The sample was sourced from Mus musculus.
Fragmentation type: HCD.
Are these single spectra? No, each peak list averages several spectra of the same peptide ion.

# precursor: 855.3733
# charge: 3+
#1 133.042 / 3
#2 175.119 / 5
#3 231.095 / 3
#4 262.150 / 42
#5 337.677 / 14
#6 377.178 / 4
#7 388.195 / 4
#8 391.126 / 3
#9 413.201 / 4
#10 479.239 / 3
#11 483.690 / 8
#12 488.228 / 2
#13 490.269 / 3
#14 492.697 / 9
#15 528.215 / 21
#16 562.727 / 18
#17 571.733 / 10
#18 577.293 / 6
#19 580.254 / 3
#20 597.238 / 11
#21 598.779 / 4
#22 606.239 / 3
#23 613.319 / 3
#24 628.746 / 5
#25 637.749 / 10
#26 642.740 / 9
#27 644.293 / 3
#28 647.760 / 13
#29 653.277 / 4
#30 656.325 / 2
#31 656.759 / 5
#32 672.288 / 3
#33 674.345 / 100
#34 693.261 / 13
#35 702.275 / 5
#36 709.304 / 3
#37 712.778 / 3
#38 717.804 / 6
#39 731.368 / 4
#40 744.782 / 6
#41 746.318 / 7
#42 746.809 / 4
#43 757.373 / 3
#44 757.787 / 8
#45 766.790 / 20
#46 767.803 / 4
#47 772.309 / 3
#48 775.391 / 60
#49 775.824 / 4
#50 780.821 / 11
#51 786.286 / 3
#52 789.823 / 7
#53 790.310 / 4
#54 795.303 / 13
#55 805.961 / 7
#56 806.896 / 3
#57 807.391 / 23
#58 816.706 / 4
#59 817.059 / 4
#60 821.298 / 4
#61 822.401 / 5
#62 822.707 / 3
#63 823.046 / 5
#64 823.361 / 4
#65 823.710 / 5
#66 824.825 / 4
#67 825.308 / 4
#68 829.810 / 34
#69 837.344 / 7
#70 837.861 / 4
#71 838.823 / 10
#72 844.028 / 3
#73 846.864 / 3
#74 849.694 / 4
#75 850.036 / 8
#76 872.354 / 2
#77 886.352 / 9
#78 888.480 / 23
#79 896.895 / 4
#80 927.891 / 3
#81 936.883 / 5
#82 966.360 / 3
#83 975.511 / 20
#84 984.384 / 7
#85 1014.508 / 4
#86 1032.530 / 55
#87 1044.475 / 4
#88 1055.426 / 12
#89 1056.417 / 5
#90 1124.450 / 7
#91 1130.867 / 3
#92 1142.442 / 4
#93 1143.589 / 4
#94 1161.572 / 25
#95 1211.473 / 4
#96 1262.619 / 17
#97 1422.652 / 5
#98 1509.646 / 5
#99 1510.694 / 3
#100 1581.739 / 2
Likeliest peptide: [iTRAQ4plex]-RNS[Phospho]EGSEASC[Carbamidomethyl]TEGSLTPSLDSR
Confidence: moderate
Other possibilities: [iTRAQ4plex]-RNSEGS[Phospho]EASC[Carbamidomethyl]TEGSLTPSLDSR [very weak]
Protein match: Rho GTPase-activating protein 21 (Arhgap21, Q6DFV3)
Location: 1654-1675
Peak labels for the leading candidate: Imm-C(cam) 133.042, y1 175.119, int TE 231.095, y2 262.150, y6^2 337.677, y3 377.178, y7^2 388.195, int C[Carbamidomethyl]TE 391.126, int PSLD 413.201, b7-18^2 483.690, y4 490.269, b7^2 492.697, b8^2 528.215, b9-18^2 562.727, b9^2 571.733, y5 577.293, b4-98 613.319, b10-18^2 642.740, b11-98^2 653.277, y6-18 656.325, y6 674.345, b11^2 702.275, b12-98^2 717.804, b13-98^2 746.318, b13-98^2 isotope 746.809, b6-98 757.373, b12-18^2 757.787, b12^2 766.790, y7 775.391, b13-18^2 786.286, b14-98^2 789.823, b13^2 795.303, precursor-98^3 822.707, precursor-98^3 isotope 823.046, b14-18^2 829.810, b6-18 837.344, b14^2 838.823, y16-17^2 846.864, precursor-17^3 849.694, precursor-17^3 isotope 850.036, b15-18^2 886.352, y8 888.480, b16-98^2 896.895, b16-18^2 936.883, y9 975.511, b7 984.384, y10-18 1014.508, y10 1032.530, b9-98 1044.475, b8 1055.426, b8 isotope 1056.417, b9-18 1124.450, b9 1142.442, y11 1161.572, y12 1262.619, y13 1422.652